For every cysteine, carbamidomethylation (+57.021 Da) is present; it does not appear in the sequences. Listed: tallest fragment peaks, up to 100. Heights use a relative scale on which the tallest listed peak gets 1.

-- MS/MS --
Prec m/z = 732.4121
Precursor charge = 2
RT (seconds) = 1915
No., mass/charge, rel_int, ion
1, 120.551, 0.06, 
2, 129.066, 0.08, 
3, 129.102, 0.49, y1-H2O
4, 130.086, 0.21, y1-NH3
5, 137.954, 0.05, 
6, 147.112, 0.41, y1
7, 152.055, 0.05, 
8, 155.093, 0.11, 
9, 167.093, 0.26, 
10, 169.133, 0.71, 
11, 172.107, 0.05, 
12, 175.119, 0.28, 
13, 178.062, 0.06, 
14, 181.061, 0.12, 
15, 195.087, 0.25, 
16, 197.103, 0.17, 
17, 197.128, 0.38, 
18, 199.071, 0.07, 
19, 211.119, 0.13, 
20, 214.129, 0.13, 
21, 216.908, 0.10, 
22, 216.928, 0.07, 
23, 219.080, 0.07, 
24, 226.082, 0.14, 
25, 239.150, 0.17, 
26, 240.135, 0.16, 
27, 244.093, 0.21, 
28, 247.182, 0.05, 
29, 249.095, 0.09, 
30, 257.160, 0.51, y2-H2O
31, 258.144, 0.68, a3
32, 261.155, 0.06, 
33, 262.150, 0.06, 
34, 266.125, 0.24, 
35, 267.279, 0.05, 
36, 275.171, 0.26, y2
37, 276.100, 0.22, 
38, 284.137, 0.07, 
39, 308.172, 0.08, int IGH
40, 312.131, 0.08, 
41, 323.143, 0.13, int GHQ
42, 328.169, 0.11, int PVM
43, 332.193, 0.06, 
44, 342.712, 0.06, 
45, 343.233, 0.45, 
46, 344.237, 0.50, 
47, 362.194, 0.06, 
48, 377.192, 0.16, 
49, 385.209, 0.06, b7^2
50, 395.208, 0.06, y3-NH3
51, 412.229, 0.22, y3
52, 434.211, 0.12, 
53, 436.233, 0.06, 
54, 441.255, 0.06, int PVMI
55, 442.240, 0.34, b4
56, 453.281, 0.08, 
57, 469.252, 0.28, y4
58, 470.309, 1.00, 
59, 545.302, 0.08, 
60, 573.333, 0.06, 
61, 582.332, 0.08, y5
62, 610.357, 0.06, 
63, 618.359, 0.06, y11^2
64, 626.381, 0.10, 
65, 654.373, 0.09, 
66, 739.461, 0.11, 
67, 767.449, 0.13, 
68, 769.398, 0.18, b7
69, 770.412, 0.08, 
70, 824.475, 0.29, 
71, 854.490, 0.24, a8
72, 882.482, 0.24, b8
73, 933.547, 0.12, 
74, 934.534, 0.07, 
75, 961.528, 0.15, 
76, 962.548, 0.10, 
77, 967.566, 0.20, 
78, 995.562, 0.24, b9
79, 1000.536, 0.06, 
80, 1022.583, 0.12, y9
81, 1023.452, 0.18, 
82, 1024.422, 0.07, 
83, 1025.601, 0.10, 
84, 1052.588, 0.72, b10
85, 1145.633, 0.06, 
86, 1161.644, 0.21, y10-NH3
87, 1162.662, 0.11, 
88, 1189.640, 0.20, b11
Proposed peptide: LDGRPVMIIGHQK, probability 0.99
PTMs: none; Elemental formula: C64H110N20O17S; Share of listed intensity explained: 39%; Bond coverage: 8 of 12; From protein: Acetyl-coenzyme A carboxylase carboxyl transferase subunit alpha (accA_1, A0A1Z1SSQ4); Position in protein: 108-120

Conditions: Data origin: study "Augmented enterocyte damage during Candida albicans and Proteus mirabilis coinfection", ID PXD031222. The study covers Candida albicans and Proteus mirabilis HI4320. The sample: strain: HI4320; medium: KBM cell culture medium; treatment: none (unconditioned medium); time: 5 h. Protein cleavage by trypsin. Instrument: Q Exactive HF.